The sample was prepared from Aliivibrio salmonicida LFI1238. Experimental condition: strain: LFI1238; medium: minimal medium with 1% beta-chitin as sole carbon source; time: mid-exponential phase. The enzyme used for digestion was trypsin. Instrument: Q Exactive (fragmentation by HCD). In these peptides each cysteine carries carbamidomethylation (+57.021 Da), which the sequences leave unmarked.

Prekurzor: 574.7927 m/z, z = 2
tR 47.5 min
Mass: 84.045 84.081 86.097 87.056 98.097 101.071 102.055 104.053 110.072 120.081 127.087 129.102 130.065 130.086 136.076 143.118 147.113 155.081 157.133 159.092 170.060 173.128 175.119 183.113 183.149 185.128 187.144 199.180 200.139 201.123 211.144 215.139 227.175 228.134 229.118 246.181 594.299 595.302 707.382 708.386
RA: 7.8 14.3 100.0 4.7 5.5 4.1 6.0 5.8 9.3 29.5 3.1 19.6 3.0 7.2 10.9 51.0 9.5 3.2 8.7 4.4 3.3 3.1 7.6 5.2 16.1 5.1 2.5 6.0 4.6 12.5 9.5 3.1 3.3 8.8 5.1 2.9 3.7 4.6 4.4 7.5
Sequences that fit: no reliable match
Neutral mass: 1147.571 Da